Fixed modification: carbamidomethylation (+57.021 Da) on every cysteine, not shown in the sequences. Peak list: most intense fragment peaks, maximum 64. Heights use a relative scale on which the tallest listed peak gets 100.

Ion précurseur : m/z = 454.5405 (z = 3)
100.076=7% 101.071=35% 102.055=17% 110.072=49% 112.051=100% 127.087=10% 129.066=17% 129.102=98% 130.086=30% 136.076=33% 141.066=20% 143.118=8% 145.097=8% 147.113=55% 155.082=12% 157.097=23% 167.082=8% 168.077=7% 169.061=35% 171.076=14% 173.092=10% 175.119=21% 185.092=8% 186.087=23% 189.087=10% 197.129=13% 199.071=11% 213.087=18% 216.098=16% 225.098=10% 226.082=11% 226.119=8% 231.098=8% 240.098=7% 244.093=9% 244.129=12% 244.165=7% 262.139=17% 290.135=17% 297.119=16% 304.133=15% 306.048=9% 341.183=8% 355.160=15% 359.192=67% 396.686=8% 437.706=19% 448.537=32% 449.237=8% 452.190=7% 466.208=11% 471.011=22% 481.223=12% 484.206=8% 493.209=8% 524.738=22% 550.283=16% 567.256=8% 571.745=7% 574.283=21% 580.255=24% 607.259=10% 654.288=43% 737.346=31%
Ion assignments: 101.071 is a_1 | 110.072 is immonium H | 129.102 is y_1-18 | 130.086 is y_1-17 | 136.076 is immonium Y | 147.113 is y_1 | 168.077 is b_2-18 | 169.061 is b_2-17 | 185.092 is internal PD-28 | 186.087 is b_2 | 213.087 is internal PD | 216.098 is internal QS | 225.098 is internal SH | 226.119 is internal QP | 244.129 is y_4^2+ | 262.139 is y_2 | 297.119 is b_3-17 | 304.133 is b_6-18^2+ | 341.183 is y_3-18 | 359.192 is y_3 | 437.706 is y_7^2+ | 448.537 is precursor-18^3+ | 481.223 is y_8^2+ | 493.209 is b_9-18^2+ | 524.738 is y_9^2+ | 574.283 is y_5 | 580.255 is y_10-17^2+ | 607.259 is b_6-18 | 737.346 is y_6
Best match: QGQSSHYSQPDK
Match probability: 99%
Share of listed intensity explained: 58%; Bond coverage: 10 of 11; Source protein: Repetin (RPTN, Q6XPR3); Precursor neutral mass: 1360.600 Da; Residues the ladder does not order: Q1-G2

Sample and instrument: The sample comes from Homo sapiens. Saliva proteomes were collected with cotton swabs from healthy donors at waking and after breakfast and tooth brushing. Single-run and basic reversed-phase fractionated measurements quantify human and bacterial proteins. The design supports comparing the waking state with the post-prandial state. The sample: material: saliva; clinical group: healthy; fraction: 7. Digested with trypsin. Fragmentation type: HCD.